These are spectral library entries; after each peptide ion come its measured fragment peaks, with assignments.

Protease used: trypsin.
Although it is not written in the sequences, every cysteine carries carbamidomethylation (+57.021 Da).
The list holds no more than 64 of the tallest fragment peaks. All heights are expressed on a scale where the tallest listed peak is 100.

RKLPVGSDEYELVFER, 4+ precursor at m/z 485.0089
mz:136.0757 int:76 [imm Y];
mz:143.1180 int:3;
mz:147.1127 int:8;
mz:158.0922 int:4 [y1-NH3];
mz:159.0757 int:2;
mz:169.1331 int:17 [internal PV-CO];
mz:173.1283 int:4;
mz:175.1190 int:41 [y1];
mz:175.1329 int:3;
mz:185.1646 int:11;
mz:187.1436 int:2;
mz:197.1285 int:11 [internal PV];
mz:199.1801 int:3;
mz:201.1237 int:3;
mz:215.1382 int:2;
mz:217.0811 int:2 [internal DE-CO];
mz:219.1501 int:4 [internal VF-CO];
mz:242.0774 int:3;
mz:244.2128 int:2;
mz:245.0768 int:9 [internal DE];
mz:247.1082 int:2;
mz:247.1434 int:3 [internal VF];
mz:249.1234 int:7 [internal FE-CO];
mz:254.1496 int:2 [internal PVG];
mz:265.1187 int:2 [internal EY-CO];
mz:267.1154 int:4;
mz:269.1246 int:7;
mz:277.1187 int:4 [internal FE];
mz:285.2055 int:2 [b2];
mz:287.1341 int:3 [y2-NH3];
mz:293.1136 int:4 [internal EY];
mz:304.1606 int:16 [y2];
mz:370.2899 int:2 [a3];
mz:398.2859 int:9 [b3];
mz:416.1933 int:2;
mz:418.2191 int:2;
mz:434.2045 int:10 [y3-NH3];
mz:437.7681 int:3;
mz:449.8395 int:2;
mz:451.2295 int:100 [y3];
mz:456.2108 int:4 [internal PVGSD];
mz:491.7711 int:3 [b9++];
mz:497.2174 int:4;
mz:509.3155 int:2;
mz:527.3345 int:2;
mz:550.2983 int:59 [y4];
mz:559.2969 int:2;
mz:570.1995 int:2;
mz:577.2995 int:4;
mz:594.4084 int:8 [b5];
mz:663.3849 int:35 [y5];
mz:665.3842 int:3;
mz:747.4037 int:7;
mz:748.4228 int:2;
mz:758.4232 int:3;
mz:774.4232 int:7 [y6-H2O];
mz:786.4135 int:2;
mz:792.4203 int:4 [y6];
mz:793.4375 int:3;
mz:853.4896 int:7 [b8];
mz:949.4859 int:3;
mz:982.5274 int:22 [b9];
mz:1142.1969 int:3;
mz:1274.6218 int:3 [b11]
Confidence in the match: confident

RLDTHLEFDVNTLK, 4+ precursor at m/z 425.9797
mz:120.0726 int:3;
mz:120.0808 int:62 [imm F];
mz:129.1022 int:32 [y1-H2O];
mz:130.0862 int:30 [y1-NH3];
mz:138.0550 int:3;
mz:141.1022 int:7;
mz:147.1128 int:46 [y1];
mz:169.1335 int:3;
mz:171.0758 int:3;
mz:187.1073 int:6;
mz:187.1442 int:18 [internal TL-CO];
mz:188.1030 int:3 [internal NT-CO];
mz:198.0872 int:9 [internal NT-H2O];
mz:199.0710 int:3;
mz:215.1387 int:12 [internal TL];
mz:216.0973 int:17 [internal NT];
mz:231.1123 int:7;
mz:239.1137 int:6 [internal TH];
mz:242.1866 int:4 [y2-H2O];
mz:243.1340 int:20 [internal LE];
mz:249.1232 int:7;
mz:259.1078 int:8;
mz:260.1960 int:28 [y2];
mz:263.1022 int:3 [internal FD];
mz:270.1918 int:3 [b2];
mz:283.1758 int:15;
mz:284.1605 int:11;
mz:298.1685 int:7;
mz:311.1711 int:11;
mz:312.1642 int:8 [b5++];
mz:326.1971 int:14;
mz:343.2317 int:3 [y3-H2O];
mz:352.1992 int:6 [internal THL];
mz:361.2444 int:23 [y3];
mz:368.1938 int:2 [b3-NH3];
mz:369.2115 int:2;
mz:374.1351 int:7 [internal EFD-H2O];
mz:385.2191 int:48 [b3];
mz:392.1425 int:3 [internal EFD];
mz:395.2291 int:7;
mz:419.2296 int:3;
mz:433.2309 int:17 [b7++];
mz:440.2502 int:7;
mz:457.2762 int:17 [y4-H2O];
mz:458.2616 int:36 [y4-NH3];
mz:468.2521 int:9 [b4-H2O];
mz:475.2880 int:43 [y4];
mz:481.2415 int:3 [b12+++];
mz:486.2666 int:20 [b4];
mz:557.3256 int:4 [y5-NH3];
mz:564.2733 int:13 [b9++];
mz:574.3536 int:7 [y5];
mz:579.3022 int:8;
mz:595.3322 int:10 [a5];
mz:605.3159 int:4 [b5-H2O];
mz:606.3008 int:3 [b5-NH3];
mz:623.3255 int:100 [b5];
mz:642.2879 int:3;
mz:672.3631 int:3 [y6-NH3];
mz:708.4148 int:4 [a6];
mz:736.4050 int:16 [b6];
mz:743.3386 int:4;
mz:865.4521 int:7 [b7];
mz:1550.4127 int:2
Confidence in the match: confident